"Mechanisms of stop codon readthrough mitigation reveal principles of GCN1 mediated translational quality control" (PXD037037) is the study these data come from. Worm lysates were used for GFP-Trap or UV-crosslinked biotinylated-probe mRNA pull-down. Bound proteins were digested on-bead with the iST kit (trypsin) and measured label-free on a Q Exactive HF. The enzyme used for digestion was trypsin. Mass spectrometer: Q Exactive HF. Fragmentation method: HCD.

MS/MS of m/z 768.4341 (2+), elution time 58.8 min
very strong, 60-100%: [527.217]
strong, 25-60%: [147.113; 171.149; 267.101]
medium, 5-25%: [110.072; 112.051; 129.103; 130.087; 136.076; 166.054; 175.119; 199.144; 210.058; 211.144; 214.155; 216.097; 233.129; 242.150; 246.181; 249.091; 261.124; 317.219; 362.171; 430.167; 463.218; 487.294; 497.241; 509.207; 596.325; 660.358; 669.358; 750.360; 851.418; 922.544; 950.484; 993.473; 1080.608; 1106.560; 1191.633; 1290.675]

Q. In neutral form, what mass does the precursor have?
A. Applying (m/z − 1.00728) × 2 yields 1534.854 Da.

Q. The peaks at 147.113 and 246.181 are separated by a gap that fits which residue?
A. For a gap of 99.068, the match is valine (V), with residue mass 99.068.

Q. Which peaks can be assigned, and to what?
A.
m/z 147.113: y1
m/z 171.149: a2
m/z 129.103: y1-H2O
m/z 199.144: b2
m/z 130.087: y1-NH3
m/z 246.181: y2
m/z 317.219: y3
m/z 110.072: imm(H)
m/z 660.358: y12-H2O 2+
m/z 497.241: b9 2+
m/z 596.325: y11-NH3 2+
m/z 993.473: b9
m/z 1080.608: y10
m/z 1290.675: b12
m/z 922.544: y8
m/z 1106.560: b10
m/z 669.358: y12 2+

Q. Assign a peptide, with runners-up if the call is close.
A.
* VVEQGTHNQLLAVK, 99%

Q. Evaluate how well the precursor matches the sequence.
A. The m/z should be 768.4306 in theory, so the error is +4.5 ppm.

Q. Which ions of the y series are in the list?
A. y1, y2, y3, y8, y10 and y12.

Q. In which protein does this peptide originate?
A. p-GlycoProtein related (pgp-8, G5EG03, Caenorhabditis elegans), residues 1217 to 1230.